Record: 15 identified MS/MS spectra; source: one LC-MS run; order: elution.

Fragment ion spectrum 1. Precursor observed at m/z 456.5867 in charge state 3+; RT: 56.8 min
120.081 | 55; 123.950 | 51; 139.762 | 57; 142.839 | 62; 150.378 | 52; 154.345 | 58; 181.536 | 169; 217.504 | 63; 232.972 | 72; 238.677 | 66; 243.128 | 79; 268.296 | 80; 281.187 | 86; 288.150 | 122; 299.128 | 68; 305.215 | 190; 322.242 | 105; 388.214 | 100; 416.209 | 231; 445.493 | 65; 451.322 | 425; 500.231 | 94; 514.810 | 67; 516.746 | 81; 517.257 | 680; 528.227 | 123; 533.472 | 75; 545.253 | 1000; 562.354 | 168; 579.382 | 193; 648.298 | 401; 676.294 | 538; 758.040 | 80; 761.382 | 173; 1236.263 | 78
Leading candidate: RMQEMLQK(+304.21) (confidence 0.99)
Mods: a TMTpro tag on K8
Elemental formula: C51[13C]7H103N15[15N]2O16S2
Monoisotopic mass: 1366.7386 Da
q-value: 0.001
Peak annotations:
545.25,b4
517.26,a4
676.29,b5
451.32,y1
648.30,a5
416.21,b3
579.38,y2
305.22,intact tag
562.35,y2-NH3
528.23,b4-NH3
288.15,b2
388.21,a3

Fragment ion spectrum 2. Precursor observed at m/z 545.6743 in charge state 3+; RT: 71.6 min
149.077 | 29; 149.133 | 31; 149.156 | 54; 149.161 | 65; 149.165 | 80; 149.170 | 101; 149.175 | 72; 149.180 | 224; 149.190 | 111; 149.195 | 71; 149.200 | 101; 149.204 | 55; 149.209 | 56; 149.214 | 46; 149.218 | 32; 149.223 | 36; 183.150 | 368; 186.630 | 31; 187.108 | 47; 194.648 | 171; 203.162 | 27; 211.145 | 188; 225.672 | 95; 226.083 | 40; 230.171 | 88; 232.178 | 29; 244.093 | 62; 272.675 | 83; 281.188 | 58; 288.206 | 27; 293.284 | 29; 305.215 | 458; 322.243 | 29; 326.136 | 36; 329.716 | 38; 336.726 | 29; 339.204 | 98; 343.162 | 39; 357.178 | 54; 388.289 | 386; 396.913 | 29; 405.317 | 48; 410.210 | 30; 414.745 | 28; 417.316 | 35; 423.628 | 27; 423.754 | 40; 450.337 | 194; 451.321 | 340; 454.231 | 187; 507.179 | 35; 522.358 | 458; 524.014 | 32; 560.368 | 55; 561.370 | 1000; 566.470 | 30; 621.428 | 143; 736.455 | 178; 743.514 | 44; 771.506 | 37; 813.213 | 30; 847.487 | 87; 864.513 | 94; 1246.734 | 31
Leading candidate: K(+304.21)QPLQDVAK(+304.21) (confidence 0.95)
Mods: a TMTpro tag on K1 and a TMTpro tag on K9
Elemental formula: C61[13C]14H129N15[15N]4O20
Monoisotopic mass: 1634.0012 Da
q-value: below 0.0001
Peak annotations:
561.37,b2
305.22,intact tag
522.36,y2
451.32,y1
454.23,int PLQD
736.46,y4
621.43,y3
339.20,int QPL
864.51,y5
847.49,y5-NH3
272.68,b2-NH3^2
281.19,b2^2
357.18,int LQD
405.32,a1
743.51,a4
423.75,y5-H2O^2
343.16,int QDV
329.72,b3^2
771.51,b4

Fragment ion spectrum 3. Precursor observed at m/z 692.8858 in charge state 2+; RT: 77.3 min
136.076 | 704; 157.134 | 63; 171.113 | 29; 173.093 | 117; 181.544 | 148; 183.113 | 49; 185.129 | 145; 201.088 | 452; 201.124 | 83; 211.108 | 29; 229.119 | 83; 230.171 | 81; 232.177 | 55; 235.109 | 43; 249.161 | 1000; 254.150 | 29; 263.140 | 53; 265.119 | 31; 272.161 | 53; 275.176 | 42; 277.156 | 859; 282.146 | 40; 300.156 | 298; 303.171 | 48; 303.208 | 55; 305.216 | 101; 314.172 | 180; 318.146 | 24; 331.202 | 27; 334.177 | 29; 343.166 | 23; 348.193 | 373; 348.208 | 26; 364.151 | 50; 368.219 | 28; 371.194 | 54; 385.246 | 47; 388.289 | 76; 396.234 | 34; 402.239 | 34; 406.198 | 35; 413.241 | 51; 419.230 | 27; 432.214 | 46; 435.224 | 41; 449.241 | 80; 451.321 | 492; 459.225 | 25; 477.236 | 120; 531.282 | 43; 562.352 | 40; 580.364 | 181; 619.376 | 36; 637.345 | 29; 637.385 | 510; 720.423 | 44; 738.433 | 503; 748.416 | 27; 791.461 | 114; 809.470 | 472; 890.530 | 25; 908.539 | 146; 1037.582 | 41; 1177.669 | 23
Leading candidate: YLAEVATGEK(+304.21) (confidence 0.99)
Mods: a TMTpro tag on K10
Elemental formula: C56[13C]7H102N12[15N]2O20
Monoisotopic mass: 1383.7570 Da
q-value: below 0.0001
Peak annotations:
249.16,a2
277.16,b2
136.08,immonium Y
637.39,y3
738.43,y4
451.32,y1
809.47,y5
201.09,int AE
348.19,b3
300.16,int AEV
580.36,y2
314.17,int LAE
908.54,y6
185.13,int LA
477.24,b4
173.09,int AT
791.46,y5-H2O
305.22,intact tag
201.12,int EV-CO
229.12,int EV
449.24,a4
157.13,int LA-CO
371.19,int AEVA
272.16,int VAT
413.24,int LAEV
720.42,y4-H2O
1037.58,y7
562.35,y2-H2O
282.15,int AEV-H2O
619.38,y3-H2O
396.23,y5-H2O^2
254.15,int VAT-H2O
211.11,int EV-H2O
171.11,int VA
890.53,y6-H2O
459.23,b4-H2O

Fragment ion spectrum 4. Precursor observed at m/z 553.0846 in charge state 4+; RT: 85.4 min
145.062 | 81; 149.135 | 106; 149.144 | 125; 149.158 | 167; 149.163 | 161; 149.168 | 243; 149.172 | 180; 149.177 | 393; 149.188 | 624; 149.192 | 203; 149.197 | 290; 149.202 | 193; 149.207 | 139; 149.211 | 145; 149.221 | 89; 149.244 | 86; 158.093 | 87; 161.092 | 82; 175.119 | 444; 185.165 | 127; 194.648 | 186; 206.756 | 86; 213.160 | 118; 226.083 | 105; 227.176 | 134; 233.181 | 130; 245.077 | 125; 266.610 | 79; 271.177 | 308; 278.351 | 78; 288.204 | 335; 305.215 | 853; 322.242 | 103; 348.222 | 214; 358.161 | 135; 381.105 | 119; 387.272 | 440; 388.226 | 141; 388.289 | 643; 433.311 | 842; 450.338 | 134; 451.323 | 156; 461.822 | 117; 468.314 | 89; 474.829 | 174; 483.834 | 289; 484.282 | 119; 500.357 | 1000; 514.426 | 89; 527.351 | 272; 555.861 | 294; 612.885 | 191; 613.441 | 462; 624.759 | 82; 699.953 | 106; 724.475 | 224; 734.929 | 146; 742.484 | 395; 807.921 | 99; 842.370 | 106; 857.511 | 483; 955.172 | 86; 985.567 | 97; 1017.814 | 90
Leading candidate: (+304.21)-KK(+304.21)TSGNQDEILVIR (confidence 0.95); else K(+304.21)K(+304.21)TSGNQDEILVIR (confidence 0.05)
Mods: a TMTpro tag on the N-terminus and a TMTpro tag on K2
Elemental formula: C84[13C]14H171N23[15N]4O29
Monoisotopic mass: 2208.3087 Da
Peak annotations (top candidate):
500.36,y4
305.22,intact tag
433.31,b1
857.51,y7
613.44,y5
175.12,y1
387.27,y3
742.48,y6
288.20,y2
271.18,y2-NH3
555.86,b5^2
483.83,b3^2
527.35,b4^2
724.48,y6-H2O
612.89,b6^2
474.83,b3-H2O^2
358.16,int DEI
227.18,int IL
185.17,int LV-CO
245.08,int DE
484.28,y8-H2O^2
213.16,int LV
985.57,y8
158.09,y1-NH3
145.06,int SG

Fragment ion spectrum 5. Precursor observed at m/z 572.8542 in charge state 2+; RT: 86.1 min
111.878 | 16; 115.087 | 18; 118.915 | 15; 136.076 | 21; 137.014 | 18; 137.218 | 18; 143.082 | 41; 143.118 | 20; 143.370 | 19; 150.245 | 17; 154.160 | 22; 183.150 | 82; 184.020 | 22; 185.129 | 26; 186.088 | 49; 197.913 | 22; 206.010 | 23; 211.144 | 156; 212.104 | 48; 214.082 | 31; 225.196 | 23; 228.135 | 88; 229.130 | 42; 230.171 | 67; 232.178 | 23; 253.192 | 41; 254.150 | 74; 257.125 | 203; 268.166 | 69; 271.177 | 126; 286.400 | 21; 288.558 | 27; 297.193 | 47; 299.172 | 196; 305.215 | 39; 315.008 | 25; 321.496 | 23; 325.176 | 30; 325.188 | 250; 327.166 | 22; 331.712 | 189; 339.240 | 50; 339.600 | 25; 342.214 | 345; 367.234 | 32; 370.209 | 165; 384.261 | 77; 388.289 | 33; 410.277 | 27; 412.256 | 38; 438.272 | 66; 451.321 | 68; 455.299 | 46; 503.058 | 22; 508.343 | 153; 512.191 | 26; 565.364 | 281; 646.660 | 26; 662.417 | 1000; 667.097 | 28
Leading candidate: AAGGLLPGGK(+304.21) (confidence 0.99)
Mods: a TMTpro tag on K10
Elemental formula: C45[13C]7H90N12[15N]2O14
Monoisotopic mass: 1143.6936 Da
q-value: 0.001
Peak annotations:
662.42,y4
342.21,a5
565.36,y3
325.19,int LPGG
257.13,b4
299.17,int AGGL
370.21,b5
211.14,int LP
508.34,y2
228.14,int GGL
183.15,int LP-CO
268.17,int LPG
451.32,y1
186.09,int AGG
212.10,int PGG
229.13,a4
143.08,b2
305.22,intact tag
115.09,a2

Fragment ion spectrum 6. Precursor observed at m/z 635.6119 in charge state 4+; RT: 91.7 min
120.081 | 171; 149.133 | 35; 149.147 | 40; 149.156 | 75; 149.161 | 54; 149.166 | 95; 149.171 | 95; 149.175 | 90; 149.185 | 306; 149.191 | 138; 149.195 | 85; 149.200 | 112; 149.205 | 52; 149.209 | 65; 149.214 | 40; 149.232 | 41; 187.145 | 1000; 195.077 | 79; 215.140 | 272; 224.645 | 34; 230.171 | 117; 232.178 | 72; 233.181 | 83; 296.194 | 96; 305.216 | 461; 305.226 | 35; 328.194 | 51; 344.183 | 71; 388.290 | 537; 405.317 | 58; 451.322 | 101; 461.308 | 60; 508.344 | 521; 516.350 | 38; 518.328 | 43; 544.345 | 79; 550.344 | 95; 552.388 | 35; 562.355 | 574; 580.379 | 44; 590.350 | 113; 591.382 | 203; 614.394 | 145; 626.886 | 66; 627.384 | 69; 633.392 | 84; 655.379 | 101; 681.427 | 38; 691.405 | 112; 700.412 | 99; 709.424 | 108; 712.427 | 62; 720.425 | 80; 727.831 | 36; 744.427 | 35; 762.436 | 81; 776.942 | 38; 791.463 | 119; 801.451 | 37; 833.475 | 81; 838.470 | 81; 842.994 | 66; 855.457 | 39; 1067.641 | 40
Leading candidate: TIEK(+304.21)FEK(+304.21)EAAEM(+15.99)GK(+304.21) (confidence 0.99)
Mods: a TMTpro tag on K4, a TMTpro tag on K7, oxidation on M12 and a TMTpro tag on K14
Elemental formula: C94[13C]21H190N20[15N]6O34S
Monoisotopic mass: 2538.4185 Da
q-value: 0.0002
Peak annotations:
187.15,a2
508.34,y2
305.22,intact tag
215.14,b2
591.38,y3-CH4SO
120.08,immonium F
791.46,y5-CH4SO
709.42,int EK(+304.21)F
451.32,y1
655.38,y3
296.19,y3-CH4SO^2
633.39,int K(+304.21)EA
762.44,int EK(+304.21)EA
838.47,int EK(+304.21)FE
720.43,y4-CH4SO
344.18,b3
842.99,b9^2
712.43,y8-CH4SO^2
328.19,y3^2
855.46,y5
744.43,y8^2

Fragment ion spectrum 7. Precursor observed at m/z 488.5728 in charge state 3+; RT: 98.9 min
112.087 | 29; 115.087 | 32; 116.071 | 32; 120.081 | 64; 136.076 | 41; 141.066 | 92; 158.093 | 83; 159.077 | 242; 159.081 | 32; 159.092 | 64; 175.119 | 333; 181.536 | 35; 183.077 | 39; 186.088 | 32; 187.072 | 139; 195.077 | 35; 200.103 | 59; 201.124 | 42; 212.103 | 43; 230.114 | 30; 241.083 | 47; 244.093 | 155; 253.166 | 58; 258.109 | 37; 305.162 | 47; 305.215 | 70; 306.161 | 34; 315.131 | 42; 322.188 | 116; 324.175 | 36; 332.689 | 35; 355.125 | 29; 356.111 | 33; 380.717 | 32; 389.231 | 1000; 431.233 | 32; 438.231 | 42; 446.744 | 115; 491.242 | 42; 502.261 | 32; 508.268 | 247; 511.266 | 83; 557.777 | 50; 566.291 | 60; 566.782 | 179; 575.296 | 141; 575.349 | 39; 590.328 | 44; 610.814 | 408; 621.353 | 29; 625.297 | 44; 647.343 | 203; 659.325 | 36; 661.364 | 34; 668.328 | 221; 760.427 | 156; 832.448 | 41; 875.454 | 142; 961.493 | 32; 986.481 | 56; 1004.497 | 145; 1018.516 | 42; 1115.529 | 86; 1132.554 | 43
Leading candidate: GADAQEDLRWFR (confidence 0.99)
Mods: none
Elemental formula: C64H94N20O20
Monoisotopic mass: 1462.6953 Da
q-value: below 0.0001
Peak annotations:
389.23,y5^2
610.81,y9^2
175.12,y1
508.27,y3
159.08,int AD-CO
668.33,y10^2
647.34,y4-NH3
566.78,y8-NH3^2
760.43,y5-NH3
244.09,b3
1004.50,y7-NH3
875.45,y6-NH3
575.30,y8^2
187.07,int AD
322.19,y2
446.74,y6^2
511.27,y7^2
158.09,y1-NH3
159.09,immonium W
120.08,immonium F
566.29,y8-H2O^2
200.10,int AQ
305.16,y2-NH3
1132.55,y8-NH3
315.13,b4
491.24,y3-NH3
438.23,y6-NH3^2
258.11,int QE
659.33,y10-H2O^2
324.18,y4-NH3^2
332.69,y4^2
380.72,y5-NH3^2
502.26,y7-H2O^2
230.11,int QE-CO
112.09,immonium R-NH3

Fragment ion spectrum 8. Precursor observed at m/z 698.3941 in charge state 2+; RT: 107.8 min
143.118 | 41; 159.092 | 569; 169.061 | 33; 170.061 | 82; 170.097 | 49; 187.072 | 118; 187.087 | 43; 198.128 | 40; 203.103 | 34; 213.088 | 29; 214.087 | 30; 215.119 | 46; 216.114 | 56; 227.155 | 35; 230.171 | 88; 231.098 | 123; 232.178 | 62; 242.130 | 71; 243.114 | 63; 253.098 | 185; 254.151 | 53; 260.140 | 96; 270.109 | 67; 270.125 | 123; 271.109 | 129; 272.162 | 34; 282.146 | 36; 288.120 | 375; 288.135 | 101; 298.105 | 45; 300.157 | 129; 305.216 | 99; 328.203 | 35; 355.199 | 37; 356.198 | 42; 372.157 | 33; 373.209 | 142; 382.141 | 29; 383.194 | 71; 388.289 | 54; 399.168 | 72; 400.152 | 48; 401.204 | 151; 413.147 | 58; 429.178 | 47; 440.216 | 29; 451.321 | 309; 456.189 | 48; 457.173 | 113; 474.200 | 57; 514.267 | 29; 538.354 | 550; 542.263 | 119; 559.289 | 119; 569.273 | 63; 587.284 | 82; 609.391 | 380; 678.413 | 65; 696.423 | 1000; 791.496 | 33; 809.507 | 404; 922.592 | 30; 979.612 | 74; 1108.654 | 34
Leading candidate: WTEGLISASK(+304.21) (confidence 0.99)
Mods: a TMTpro tag on K10
Elemental formula: C57[13C]7H103N13[15N]2O19
Monoisotopic mass: 1394.7730 Da
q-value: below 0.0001
Peak annotations:
696.42,y4
159.09,immonium W
538.35,y2
809.51,y5
609.39,y3
288.12,int TEG
451.32,y1
401.20,int TEGL
300.16,int EGL
231.10,int TE
270.13,b2-H2O
559.29,a5
187.07,int EG
288.14,b2
305.22,intact tag
260.14,a2
587.28,b5
979.61,y7
399.17,b3-H2O
270.11,int TEG-H2O
678.41,y4-H2O
569.27,b5-H2O
474.20,b4
254.15,int ISA-H2O
456.19,b4-H2O
282.15,int EGL-H2O
1108.65,y8
203.10,int TE-CO
272.16,int ISA
169.06,int EG-H2O
791.50,y5-H2O
922.59,y6
213.09,int TE-H2O

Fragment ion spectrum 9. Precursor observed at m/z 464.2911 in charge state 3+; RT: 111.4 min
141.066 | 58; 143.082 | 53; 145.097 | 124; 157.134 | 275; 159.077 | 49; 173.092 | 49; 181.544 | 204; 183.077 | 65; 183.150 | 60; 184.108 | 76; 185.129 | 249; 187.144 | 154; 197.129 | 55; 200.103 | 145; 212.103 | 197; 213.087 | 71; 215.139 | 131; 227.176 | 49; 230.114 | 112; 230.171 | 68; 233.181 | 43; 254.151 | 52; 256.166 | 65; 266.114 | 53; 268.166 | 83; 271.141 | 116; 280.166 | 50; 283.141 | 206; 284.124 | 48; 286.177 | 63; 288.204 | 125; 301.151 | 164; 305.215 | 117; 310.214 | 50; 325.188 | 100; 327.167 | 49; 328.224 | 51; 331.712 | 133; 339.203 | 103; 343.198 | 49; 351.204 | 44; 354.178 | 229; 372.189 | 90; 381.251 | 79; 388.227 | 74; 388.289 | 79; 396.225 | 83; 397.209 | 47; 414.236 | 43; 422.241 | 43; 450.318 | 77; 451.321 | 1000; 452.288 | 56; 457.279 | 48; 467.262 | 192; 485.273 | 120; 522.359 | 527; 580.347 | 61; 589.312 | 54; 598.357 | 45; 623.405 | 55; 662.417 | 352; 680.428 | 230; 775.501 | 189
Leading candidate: IAAQTLLGTAK(+304.21) (confidence 0.99)
Mods: a TMTpro tag on K11
Elemental formula: C56[13C]7H112N14[15N]2O18
Monoisotopic mass: 1389.8516 Da
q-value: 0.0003
Peak annotations:
451.32,y1
522.36,y2
662.42,y4-H2O
157.13,a2
185.13,b2
680.43,y4
283.14,int AQT-H2O
212.10,int QT-H2O
467.26,b5-H2O
775.50,y5-H2O
301.15,int AQT
187.14,int TL-CO
200.10,int AQ
331.71,y4-H2O^2
215.14,int TL
145.10,int TA-CO
485.27,b5
305.22,intact tag
271.14,int AAQ
230.11,int QT
325.19,int QTL-H2O
372.19,int AAQT
256.17,b3
580.35,b6-H2O
141.07,int GT-H2O
197.13,int TL-H2O
623.41,y3
143.08,int AA
328.22,int TLL
310.21,int TLL-H2O
343.20,int QTL
227.18,int LL
159.08,int GT
173.09,int TA
457.28,a5
598.36,b6
414.24,int AQTL

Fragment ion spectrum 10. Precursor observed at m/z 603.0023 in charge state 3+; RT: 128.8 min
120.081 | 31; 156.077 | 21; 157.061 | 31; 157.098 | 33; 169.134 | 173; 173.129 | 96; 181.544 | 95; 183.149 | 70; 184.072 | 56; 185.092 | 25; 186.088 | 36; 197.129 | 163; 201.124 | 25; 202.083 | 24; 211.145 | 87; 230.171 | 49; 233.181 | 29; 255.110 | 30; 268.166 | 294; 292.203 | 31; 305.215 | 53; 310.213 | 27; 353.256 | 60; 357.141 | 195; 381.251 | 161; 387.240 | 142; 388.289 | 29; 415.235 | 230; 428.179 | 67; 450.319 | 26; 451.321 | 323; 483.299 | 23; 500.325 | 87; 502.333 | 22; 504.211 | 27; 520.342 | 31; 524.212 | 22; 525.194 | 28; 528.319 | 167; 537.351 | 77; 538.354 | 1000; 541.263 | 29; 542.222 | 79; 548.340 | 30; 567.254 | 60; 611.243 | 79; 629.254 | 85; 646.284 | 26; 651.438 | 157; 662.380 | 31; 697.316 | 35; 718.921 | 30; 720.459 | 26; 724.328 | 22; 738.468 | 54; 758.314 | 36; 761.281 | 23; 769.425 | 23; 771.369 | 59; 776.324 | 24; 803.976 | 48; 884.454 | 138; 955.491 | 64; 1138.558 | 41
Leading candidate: IPVAFPSGDANSLSK(+304.21) (confidence 0.99)
Mods: a TMTpro tag on K15
Elemental formula: C75[13C]7H132N18[15N]2O25
Monoisotopic mass: 1805.9848 Da
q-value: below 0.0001
Peak annotations:
538.35,y2
451.32,y1
268.17,int PVA
415.24,int PVAF
357.14,int PSGD
169.13,int PV-CO
528.32,b5
197.13,int PV
381.25,b4
651.44,y3
884.45,b9
173.13,int SL-CO
500.33,a5
211.15,b2
542.22,int PSGDAN
183.15,a2
428.18,int PSGDA
955.49,b10
353.26,a4
184.07,int NS-H2O
738.47,y4
305.22,intact tag
1138.56,b12-H2O
186.09,int AN
157.10,int PS-CO
520.34,y2-H2O
120.08,immonium F
292.20,b3-H2O
310.21,b3
720.46,y4-H2O
185.09,int PS
201.12,int SL
202.08,int NS
769.43,b8

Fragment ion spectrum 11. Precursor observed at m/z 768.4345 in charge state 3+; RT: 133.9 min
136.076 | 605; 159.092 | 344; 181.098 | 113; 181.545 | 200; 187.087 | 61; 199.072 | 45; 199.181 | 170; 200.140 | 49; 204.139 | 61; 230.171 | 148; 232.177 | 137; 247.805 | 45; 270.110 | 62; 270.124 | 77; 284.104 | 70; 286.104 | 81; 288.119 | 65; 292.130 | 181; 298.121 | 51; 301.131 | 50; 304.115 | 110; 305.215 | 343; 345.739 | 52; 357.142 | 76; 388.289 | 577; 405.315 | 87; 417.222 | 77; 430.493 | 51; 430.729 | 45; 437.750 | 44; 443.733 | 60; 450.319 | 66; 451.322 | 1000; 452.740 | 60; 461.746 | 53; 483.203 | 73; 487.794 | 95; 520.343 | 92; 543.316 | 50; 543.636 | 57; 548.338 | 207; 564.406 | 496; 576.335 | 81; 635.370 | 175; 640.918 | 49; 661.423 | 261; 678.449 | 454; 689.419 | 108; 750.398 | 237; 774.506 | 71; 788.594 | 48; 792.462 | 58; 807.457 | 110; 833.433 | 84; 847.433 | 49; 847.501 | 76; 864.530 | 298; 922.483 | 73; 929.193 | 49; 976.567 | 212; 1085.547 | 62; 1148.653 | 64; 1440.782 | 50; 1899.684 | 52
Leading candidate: LLDK(+304.21)SDTAYQWNLK(+304.21) (confidence 0.99)
Mods: a TMTpro tag on K4 and a TMTpro tag on K14
Elemental formula: C93[13C]14H169N21[15N]4O30
Monoisotopic mass: 2302.2818 Da
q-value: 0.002
Peak annotations:
451.32,y1
136.08,immonium Y
564.41,y2
678.45,y3
159.09,immonium W
305.22,intact tag
864.53,y4
661.42,y3-NH3
750.40,int DK(+304.21)SD
976.57,b6
548.34,int DK(+304.21)
292.13,int YQ
635.37,int DK(+304.21)S
199.18,a2
304.12,int SDT
520.34,int K(+304.21)S
286.10,int SDT-H2O
847.50,y4-NH3
774.51,b4
288.12,int DTA
1148.65,b8
270.11,int DTA-H2O
301.13,int WN

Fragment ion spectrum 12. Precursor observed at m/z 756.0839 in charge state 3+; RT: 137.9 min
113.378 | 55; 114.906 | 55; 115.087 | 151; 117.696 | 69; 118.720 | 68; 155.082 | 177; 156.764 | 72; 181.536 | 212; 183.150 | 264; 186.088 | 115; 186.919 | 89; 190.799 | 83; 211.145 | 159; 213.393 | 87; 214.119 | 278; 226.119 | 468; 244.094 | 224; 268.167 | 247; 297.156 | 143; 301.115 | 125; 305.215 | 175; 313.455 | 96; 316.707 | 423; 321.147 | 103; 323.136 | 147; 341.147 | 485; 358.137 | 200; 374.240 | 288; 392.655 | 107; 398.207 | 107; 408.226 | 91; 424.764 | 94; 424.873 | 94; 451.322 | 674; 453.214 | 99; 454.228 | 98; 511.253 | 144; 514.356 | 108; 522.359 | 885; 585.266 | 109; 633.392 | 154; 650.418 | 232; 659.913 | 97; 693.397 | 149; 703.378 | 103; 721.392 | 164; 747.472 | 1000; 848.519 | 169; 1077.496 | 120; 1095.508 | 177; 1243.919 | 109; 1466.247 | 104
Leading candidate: VNAGDQPGADLGPLITPQAK(+304.21) (confidence 0.90)
Mods: a TMTpro tag on K20
Elemental formula: C93[13C]7H165N25[15N]2O32
Monoisotopic mass: 2265.2290 Da
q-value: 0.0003
Peak annotations:
747.47,y4
522.36,y2
451.32,y1
341.15,int DQP
226.12,int QP
374.24,y4^2
214.12,b2
183.15,int PL-CO
268.17,int LGP
650.42,y3
244.09,int DQ
358.14,int NAGD
155.08,int PG
1095.51,b12
305.22,intact tag
848.52,y5
211.15,int PL
633.39,y3-NH3
511.25,int PGADLG
297.16,int PQA
301.12,int GDQ
1077.50,b12-H2O
186.09,int NA
585.27,b6
398.21,int TPQA
454.23,int PGADL
424.76,y5^2

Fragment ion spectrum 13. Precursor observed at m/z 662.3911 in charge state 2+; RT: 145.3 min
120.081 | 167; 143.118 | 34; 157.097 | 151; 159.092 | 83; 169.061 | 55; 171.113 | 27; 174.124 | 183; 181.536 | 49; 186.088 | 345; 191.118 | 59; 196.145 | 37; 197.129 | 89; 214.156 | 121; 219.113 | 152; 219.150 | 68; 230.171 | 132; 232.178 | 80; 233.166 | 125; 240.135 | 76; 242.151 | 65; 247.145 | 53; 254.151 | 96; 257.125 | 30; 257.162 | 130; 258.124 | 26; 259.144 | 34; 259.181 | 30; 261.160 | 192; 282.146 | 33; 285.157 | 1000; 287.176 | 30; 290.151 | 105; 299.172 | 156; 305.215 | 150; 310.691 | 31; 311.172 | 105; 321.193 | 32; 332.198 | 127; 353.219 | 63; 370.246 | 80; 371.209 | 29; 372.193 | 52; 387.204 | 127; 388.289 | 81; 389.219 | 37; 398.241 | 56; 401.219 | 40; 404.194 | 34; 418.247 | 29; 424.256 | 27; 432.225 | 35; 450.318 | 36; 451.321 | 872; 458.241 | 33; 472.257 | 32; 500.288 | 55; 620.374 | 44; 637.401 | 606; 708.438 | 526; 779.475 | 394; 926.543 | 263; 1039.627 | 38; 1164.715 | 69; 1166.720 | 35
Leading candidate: VGQIFAAWK(+304.21) (confidence 0.95)
Mods: a TMTpro tag on K9
Elemental formula: C58[13C]7H99N13[15N]2O14
Monoisotopic mass: 1322.7671 Da
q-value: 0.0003
Peak annotations:
285.16,b3
451.32,y1
637.40,y2
708.44,y3
779.48,y4
186.09,int GQ
926.54,y5
261.16,int IF
120.08,immonium F
299.17,int GQI
219.11,int FA
157.10,b2
305.22,intact tag
257.16,a3
332.20,int IFA
233.17,int IF-CO
214.16,int QI-CO
290.15,int FAA
159.09,immonium W
370.25,a4
242.15,int QI
191.12,int FA-CO
398.24,b4
620.37,y2-NH3
1039.63,y6
389.22,int QIF
258.12,int AW

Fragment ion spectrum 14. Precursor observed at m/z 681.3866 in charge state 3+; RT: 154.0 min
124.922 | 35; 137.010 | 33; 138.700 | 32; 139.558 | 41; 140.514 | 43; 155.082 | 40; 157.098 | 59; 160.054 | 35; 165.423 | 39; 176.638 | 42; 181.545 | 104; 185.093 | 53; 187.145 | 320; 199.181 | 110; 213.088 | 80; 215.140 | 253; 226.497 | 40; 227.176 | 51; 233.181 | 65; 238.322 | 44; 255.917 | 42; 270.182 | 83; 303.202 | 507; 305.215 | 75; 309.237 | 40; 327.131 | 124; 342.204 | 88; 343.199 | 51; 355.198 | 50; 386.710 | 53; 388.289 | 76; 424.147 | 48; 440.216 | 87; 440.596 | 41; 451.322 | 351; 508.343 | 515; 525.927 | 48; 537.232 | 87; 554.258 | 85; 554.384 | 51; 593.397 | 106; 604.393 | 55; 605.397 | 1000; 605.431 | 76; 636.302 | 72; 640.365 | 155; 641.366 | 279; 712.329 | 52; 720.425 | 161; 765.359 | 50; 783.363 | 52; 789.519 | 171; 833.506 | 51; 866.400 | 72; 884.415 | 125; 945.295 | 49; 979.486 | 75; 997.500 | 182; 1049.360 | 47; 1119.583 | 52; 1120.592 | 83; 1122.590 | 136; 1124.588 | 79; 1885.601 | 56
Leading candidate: TLASAGGPDNLVLLDPGK(+304.21) (confidence 0.90)
Mods: a TMTpro tag on K18
Elemental formula: C84[13C]7H153N21[15N]2O29
Monoisotopic mass: 2041.1380 Da
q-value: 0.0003
Peak annotations:
605.40,y3
508.34,y2
303.20,y3^2
451.32,y1
187.15,a2
215.14,b2
997.50,b11
720.43,y4
884.42,b10
327.13,int PDN
199.18,int LL-CO
342.20,int LLD
440.22,int PDNL
213.09,int PD
979.49,b11-H2O
305.22,intact tag
866.40,b10-H2O
185.09,int PD-CO
227.18,int LL
343.20,int LASA
833.51,y5
355.20,b4-H2O
155.08,int GP

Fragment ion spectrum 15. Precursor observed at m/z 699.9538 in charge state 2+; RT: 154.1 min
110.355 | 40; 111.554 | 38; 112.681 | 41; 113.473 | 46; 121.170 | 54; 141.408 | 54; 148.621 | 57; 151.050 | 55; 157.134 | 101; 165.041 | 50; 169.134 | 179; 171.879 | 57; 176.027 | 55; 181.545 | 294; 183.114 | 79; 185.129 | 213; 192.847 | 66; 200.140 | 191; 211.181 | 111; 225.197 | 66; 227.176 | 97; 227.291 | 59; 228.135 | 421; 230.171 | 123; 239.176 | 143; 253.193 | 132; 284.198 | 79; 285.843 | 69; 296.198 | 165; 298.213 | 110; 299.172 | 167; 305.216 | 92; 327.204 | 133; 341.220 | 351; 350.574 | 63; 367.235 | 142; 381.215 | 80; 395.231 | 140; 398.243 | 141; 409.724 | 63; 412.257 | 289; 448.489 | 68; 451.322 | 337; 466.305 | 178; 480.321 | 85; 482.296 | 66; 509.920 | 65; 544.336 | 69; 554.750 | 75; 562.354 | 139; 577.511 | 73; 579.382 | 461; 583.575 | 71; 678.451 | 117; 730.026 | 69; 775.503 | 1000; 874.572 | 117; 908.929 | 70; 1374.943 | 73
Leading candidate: ALLNLVPVQK(+304.21) (confidence 0.99)
Mods: a TMTpro tag on K10
Elemental formula: C59[13C]7H116N14[15N]2O16
Monoisotopic mass: 1397.8931 Da
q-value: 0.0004
Peak annotations:
775.50,y4
579.38,y2
341.22,int LLN
451.32,y1
412.26,b4
185.13,b2
296.20,int VPV
395.23,b4-NH3
562.35,y2-NH3
327.20,int NLV
678.45,y3
874.57,y5
298.21,b3
157.13,a2
305.22,intact tag

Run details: The sample is from Mus musculus. Recorded for this sample: strain: Ts65Dn x B6C3F1 offspring; material: cerebral cortex synaptic fraction; extract: Triton-insoluble synaptic fraction. The peptides come from proteins digested with trypsin. The instrument in this experiment was Orbitrap Fusion.